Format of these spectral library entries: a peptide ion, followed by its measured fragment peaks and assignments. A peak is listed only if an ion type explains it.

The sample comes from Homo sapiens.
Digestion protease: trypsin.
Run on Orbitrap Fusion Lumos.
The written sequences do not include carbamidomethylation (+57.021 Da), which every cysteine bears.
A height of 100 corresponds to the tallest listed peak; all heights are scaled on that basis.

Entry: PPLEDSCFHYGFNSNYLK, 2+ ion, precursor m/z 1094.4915
260.1957; 30.06 [y2]
308.1964; 36.77 [b3]
340.1860; 31.49 [internal PLE]
423.2591; 30.54 [y3]
437.2390; 50.42 [b4]
455.2105; 28.90 [internal PLED]
552.2653; 76.73 [b5]
624.3400; 30.02 [y5]
738.3713; 30.64 [y6]
782.8246; 21.23 [b13^2]
942.4642; 70.57 [y8]
964.8894; 21.05 [b16^2]
1037.4553; 22.78 [y17-NH3^2]
1083.4568; 53.64 [b9]
1085.9817; 47.40 [prec-NH3^2]
1086.4929; 100.00 [prec-NH3^2 iso1]
1105.5350; 42.45 [y9]
1242.5870; 39.13 [y10]
1243.5916; 57.06 [y10 iso1]
1246.5078; 43.14 [b10]
1651.6897; 28.15 [b14]
Confidence: near certain, 99%

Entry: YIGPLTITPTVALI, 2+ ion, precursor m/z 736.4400
132.1015; 17.16 [y1]
136.0753; 17.99 [imm(Y)]
157.1329; 33.15 [internal AL-CO]
171.1117; 9.06 [internal IG]
181.0963; 21.62 [internal TP-H2O]
185.1277; 30.05 [internal AL]
199.1069; 14.15 [internal TP]
245.1856; 64.36 [y2]
249.1593; 70.75 [a2]
277.1548; 31.42 [b2]
280.1635; 13.48 [internal PTV-H2O]
294.1815; 13.77 [internal PLT-H2O]
298.1756; 12.68 [internal PTV]
312.1931; 8.83 [internal PLT]
369.2132; 39.87 [internal GPLT]
482.2956; 13.90 [internal PTVAL]
544.3098; 17.47 [b5]
613.3875; 9.05 [y6]
627.3492; 23.30 [b6-H2O]
645.3563; 23.41 [b6]
740.4331; 27.20 [b7-H2O]
758.4426; 35.50 [b7]
841.4844; 46.92 [b8-H2O]
859.4902; 50.29 [b8]
1039.5793; 100.00 [b10-H2O]
1057.5895; 63.77 [b10]
1156.6567; 26.42 [b11]
1209.6881; 21.33 [b12-H2O]
1227.7031; 37.48 [b12]
Confidence: near certain, 99%